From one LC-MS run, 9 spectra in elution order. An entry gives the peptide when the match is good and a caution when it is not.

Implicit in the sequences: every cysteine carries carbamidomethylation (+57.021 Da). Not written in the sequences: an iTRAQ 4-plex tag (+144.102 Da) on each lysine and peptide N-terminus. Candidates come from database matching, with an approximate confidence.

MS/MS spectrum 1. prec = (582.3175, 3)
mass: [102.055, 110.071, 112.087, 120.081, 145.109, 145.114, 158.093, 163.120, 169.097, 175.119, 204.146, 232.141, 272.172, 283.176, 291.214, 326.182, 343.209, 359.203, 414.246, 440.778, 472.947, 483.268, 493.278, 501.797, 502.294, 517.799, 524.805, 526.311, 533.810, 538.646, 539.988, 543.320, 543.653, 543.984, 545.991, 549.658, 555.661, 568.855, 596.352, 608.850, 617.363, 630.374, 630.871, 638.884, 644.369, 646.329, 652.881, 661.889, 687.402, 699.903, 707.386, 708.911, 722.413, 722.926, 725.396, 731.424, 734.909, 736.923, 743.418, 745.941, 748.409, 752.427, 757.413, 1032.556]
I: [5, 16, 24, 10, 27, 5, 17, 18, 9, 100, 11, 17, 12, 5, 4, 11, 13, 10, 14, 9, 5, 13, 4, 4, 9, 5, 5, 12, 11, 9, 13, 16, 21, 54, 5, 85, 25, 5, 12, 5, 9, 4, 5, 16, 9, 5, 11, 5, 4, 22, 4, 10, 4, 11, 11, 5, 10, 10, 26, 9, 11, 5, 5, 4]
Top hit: SPRLPARELS[Phospho]APAR
How sure: firm
Ion assignments:
* 175.119 = y1
* 343.209 = y3
* 414.246 = y4
* 232.141 = b1
* 526.311 = b8(2+)
* 158.093 = y1-17
* 326.182 = y3-17
* 483.268 = y5-98
* 596.352 = y6-98
* 725.396 = y7-98
* 517.799 = b8-17(2+)
* 617.363 = b10-98(2+)
* 652.881 = b11-98(2+)
* 736.923 = b13-98(2+)
* 204.146 = a1
* 549.658 = p-98(3+)
* 169.097 = int PA
* 102.055 = Imm-E
* 112.087 = Imm-R-17
* 145.109 = cleaved tag

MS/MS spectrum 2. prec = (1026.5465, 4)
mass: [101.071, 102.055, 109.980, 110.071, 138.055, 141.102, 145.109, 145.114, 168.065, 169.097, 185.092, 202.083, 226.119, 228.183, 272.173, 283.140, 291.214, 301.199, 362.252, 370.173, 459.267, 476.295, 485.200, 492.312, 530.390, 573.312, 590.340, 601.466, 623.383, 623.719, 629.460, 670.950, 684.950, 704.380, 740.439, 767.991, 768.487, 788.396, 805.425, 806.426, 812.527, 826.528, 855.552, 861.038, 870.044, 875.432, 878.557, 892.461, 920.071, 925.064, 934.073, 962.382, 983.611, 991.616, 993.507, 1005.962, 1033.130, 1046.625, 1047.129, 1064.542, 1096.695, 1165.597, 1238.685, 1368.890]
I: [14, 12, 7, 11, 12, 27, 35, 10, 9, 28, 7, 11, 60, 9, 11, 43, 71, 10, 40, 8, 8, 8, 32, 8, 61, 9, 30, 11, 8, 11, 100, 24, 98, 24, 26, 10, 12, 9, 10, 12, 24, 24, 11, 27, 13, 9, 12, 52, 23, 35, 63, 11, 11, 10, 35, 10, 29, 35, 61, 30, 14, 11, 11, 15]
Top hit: unassigned

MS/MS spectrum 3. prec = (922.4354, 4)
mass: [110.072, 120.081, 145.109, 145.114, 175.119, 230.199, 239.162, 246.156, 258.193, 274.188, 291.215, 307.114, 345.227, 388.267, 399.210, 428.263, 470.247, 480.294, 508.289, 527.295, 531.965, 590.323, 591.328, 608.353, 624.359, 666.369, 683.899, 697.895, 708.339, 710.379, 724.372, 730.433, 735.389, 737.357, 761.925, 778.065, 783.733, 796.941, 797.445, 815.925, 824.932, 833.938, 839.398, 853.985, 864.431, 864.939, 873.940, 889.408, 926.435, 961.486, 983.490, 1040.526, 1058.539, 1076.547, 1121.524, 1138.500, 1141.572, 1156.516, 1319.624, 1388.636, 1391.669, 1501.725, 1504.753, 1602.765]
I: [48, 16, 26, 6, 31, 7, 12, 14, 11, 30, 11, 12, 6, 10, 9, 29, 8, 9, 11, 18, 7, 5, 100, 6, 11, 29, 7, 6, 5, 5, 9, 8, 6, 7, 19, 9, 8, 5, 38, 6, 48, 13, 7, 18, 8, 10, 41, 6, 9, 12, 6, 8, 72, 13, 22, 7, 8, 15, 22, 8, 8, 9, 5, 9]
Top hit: none found

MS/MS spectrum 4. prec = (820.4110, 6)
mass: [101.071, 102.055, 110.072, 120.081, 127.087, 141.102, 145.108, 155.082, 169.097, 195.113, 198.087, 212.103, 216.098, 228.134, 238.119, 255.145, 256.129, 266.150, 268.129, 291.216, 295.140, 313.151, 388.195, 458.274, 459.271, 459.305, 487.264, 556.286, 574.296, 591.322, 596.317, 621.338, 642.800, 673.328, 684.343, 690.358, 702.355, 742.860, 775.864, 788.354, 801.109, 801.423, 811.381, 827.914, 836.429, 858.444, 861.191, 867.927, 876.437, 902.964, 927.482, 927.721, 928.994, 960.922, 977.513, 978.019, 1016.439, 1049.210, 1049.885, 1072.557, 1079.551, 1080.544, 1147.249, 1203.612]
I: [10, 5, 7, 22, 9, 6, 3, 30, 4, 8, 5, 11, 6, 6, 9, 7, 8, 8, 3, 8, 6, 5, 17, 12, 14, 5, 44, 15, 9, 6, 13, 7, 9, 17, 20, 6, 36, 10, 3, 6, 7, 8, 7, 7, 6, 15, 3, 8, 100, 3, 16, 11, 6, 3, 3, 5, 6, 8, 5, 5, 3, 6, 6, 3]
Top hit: none found

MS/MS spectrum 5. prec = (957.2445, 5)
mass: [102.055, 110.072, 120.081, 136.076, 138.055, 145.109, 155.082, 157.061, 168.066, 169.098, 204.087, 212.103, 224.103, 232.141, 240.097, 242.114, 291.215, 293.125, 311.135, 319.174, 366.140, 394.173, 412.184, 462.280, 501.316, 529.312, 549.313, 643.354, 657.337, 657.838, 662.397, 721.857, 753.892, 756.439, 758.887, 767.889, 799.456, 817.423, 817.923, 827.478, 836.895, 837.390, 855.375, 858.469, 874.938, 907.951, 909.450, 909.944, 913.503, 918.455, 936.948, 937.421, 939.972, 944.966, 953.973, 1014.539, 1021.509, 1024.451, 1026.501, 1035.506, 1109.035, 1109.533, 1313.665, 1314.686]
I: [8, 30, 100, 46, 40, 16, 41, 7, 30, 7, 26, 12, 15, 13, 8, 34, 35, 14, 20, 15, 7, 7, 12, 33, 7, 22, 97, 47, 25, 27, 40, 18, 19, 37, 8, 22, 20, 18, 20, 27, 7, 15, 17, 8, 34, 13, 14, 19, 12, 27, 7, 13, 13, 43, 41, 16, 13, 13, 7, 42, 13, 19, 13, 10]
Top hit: unidentified

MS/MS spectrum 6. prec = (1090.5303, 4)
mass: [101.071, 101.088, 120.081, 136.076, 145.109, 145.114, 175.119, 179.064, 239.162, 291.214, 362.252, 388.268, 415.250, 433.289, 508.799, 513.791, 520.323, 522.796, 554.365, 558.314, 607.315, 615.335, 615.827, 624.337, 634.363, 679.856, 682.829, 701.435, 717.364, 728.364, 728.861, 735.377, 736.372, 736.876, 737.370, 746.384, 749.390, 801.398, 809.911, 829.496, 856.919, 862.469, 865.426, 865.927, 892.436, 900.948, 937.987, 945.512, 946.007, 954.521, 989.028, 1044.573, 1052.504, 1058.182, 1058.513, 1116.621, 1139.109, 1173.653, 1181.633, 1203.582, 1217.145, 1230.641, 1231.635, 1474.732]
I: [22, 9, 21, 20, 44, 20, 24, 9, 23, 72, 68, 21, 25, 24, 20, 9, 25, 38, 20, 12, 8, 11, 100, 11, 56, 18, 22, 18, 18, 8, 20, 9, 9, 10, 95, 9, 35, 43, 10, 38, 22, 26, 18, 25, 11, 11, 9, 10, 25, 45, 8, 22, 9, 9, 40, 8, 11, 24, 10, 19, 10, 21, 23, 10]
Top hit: not identified

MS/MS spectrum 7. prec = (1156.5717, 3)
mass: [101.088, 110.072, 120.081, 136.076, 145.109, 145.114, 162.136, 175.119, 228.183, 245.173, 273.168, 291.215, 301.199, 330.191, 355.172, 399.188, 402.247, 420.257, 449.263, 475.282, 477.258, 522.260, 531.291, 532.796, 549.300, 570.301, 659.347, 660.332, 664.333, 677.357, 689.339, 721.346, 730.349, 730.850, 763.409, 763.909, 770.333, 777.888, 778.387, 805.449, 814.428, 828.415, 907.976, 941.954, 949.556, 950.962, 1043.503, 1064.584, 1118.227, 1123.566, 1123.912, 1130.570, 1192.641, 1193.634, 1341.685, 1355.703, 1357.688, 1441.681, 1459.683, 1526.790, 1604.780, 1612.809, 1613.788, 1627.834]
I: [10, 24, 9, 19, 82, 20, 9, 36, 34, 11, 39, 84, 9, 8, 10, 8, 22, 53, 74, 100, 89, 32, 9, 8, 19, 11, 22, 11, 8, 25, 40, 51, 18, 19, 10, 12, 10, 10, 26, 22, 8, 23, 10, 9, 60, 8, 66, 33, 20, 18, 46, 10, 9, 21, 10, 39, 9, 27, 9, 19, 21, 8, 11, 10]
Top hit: unassigned

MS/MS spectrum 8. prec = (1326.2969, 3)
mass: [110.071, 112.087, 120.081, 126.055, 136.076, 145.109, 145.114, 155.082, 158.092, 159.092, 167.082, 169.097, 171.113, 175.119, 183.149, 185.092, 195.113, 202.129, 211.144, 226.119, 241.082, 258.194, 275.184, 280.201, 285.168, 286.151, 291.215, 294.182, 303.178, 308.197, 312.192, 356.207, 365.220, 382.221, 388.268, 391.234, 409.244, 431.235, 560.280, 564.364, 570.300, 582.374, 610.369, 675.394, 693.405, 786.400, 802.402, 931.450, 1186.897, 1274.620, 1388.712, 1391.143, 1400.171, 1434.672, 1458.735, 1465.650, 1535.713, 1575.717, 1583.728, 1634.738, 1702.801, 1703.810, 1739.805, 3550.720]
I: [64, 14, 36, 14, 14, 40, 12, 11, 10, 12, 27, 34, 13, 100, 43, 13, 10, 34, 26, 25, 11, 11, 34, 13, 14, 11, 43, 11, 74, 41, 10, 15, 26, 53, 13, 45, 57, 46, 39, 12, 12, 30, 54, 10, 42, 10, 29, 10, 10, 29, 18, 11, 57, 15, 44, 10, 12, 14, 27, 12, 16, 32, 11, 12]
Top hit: unidentified

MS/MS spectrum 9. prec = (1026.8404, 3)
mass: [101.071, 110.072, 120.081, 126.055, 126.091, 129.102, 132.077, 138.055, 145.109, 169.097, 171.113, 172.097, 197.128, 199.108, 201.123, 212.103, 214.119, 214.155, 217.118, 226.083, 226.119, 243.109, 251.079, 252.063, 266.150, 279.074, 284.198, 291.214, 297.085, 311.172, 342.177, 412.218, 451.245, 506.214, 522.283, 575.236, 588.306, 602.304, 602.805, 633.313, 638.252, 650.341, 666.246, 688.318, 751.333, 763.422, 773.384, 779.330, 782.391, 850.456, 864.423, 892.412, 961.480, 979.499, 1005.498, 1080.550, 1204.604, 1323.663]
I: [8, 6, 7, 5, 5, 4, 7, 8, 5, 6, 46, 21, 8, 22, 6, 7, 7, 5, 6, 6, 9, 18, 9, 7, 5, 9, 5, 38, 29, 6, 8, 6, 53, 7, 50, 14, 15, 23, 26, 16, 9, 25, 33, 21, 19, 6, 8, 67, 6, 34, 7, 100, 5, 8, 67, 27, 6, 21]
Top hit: no confident match

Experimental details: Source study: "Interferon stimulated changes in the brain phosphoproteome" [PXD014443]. Sample species: Mus musculus. Sample conditions: material: primary astrocytes; extract: singly phosphorylated peptides; fraction: 2. Proteins were proteolysed with trypsin. Mass spectrometer used: Q Exactive.